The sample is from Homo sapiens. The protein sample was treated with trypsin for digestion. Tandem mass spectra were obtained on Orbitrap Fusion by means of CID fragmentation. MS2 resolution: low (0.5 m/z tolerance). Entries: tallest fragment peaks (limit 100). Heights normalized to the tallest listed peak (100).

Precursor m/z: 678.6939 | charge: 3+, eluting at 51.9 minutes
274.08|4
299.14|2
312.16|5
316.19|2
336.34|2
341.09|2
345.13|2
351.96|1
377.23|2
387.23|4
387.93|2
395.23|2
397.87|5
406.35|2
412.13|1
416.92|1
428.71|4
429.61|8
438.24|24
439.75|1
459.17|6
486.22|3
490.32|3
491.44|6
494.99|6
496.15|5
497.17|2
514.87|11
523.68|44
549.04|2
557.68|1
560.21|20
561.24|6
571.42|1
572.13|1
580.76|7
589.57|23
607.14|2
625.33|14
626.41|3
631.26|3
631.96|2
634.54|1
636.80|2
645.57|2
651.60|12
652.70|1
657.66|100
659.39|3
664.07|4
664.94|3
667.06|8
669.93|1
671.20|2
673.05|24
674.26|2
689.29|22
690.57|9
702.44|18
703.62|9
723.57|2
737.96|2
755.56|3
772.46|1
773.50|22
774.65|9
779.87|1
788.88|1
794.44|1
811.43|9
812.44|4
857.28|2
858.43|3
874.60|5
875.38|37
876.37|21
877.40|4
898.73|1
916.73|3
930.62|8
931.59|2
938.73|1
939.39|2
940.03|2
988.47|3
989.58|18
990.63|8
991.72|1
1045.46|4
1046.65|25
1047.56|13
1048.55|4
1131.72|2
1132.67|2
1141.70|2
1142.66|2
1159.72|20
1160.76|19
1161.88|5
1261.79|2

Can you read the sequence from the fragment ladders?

Precursor (3+) at m/z 678.6939: neutral mass 2033.060 Da.

From the C-terminus, the y series, with water plus one proton (19.018) as its origin:
y2 312.16: +293.14 = possibly H + R (order not shown)
y3 459.17: +147.01 = possibly F, or M(+15.99)
y4 560.21: +101.04 = T
y5 689.29: +129.08 = E
y6 875.38: +186.09 = W
y7 988.47: +113.09 = L/I
y8 1045.46: +56.99 = G
Gap between the last y ion and the whole peptide (MH+): 988.61 = unidentified residues

We read the b series from the N-terminus, starting from a proton (1.007):
b2 490.32: +489.31 = possibly E + M, or F + L/I, or L/I + M(+15.99), or P + Y, after taking off the terminal +229.16 (order not shown)
b4 702.44: +212.12 = possibly D + P, or L/I + V (order not shown)
b5 773.50: +71.06 = A
b6 874.60: +101.10 = T
b7 989.58: +114.98 = D
b8 1046.65: +57.07 = G
b9 1159.72: +113.07 = L/I

Combined: <489.31><212.12>ATDGLWET<147.01><293.14>. These steps give only the mass of each gap. Leu and Ile weigh the same, so both are written L.

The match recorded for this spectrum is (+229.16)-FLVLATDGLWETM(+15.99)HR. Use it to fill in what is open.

(+229.16)-FL weighs 489.315, for the gap of 489.31.
VL weighs 212.152, for the gap of 212.12.
M(+15.99) weighs 147.035, for the gap of 147.01.
HR weighs 293.160, for the gap of 293.14.
Whole peptide: calculated 2033.061 Da, measured 2033.060.

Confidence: 99%
Matched peaks:
y2: 312.16
y6^2+ or b6^2+: 438.24
y3: 459.17
b2: 490.32
b8^2+ or y8^2+: 523.68
y4: 560.21
y4 iso1: 561.24
y9^2+: 580.76
y10^2+: 631.26
y11-H2O^2+: 657.66
y5-H2O: 671.20
y5: 689.29
b4: 702.44
b4 iso1: 703.62
y12^2+: 723.57
b5-H2O: 755.56
b5: 773.50
b5 iso1: 774.65
y6-H2O: 857.28
y6-NH3: 858.43
b6: 874.60
y6: 875.38
y6 iso1: 876.37
b14^2+: 930.62
y7: 988.47
b7: 989.58
b7 iso1: 990.63
y8: 1045.46
b8: 1046.65
b8 iso1: 1047.56
b9: 1159.72